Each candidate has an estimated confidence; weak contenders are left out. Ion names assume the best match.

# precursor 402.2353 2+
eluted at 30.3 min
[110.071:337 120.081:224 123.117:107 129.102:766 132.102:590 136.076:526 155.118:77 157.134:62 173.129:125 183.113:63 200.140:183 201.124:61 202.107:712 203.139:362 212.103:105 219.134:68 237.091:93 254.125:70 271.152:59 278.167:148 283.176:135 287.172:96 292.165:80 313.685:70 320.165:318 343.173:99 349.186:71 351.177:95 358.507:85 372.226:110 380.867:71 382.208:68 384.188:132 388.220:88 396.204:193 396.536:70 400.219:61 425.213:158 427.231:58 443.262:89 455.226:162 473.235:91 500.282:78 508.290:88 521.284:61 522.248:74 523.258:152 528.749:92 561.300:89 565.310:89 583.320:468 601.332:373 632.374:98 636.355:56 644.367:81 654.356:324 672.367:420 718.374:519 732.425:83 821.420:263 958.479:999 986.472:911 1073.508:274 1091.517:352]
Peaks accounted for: y1 (132.102); b2-NH3 (183.113); b2 (200.140); y2 (203.139); b3 (287.172); b7-H2O(2+) (292.165); int KSGV (372.226); b5 (443.262); b6 (500.282); b7-H2O (583.320); b7 (601.332); b8-H2O (654.356); b8 (672.367); y8 (732.425)
ID: AKSGVGTAL (confidence 98%)
Elemental formula: C34H62N10O12 | Monoisotopic mass: 802.4549 Da | Error: +1.5 ppm | Matched intensity: 25% | Bond coverage: 7 of 8 | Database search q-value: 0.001 | From protein: Transferrin receptor protein 1 (TFRC, P02786) | Precursor neutral mass: 802.456 Da

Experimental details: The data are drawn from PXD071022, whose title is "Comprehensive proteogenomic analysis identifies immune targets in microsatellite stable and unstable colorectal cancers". Sample species: Homo sapiens. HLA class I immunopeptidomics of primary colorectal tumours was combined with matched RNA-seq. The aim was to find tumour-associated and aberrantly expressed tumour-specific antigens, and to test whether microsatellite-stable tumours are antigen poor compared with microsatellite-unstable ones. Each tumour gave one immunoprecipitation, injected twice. The sample: material: primary tumor tissue (colon); clinical group: colorectal adenocarcinoma; extract: HLA class I peptides (W6/32 immunoprecipitation). The experiment did not involve protease digestion of the sample. Instrument: Orbitrap Ascend.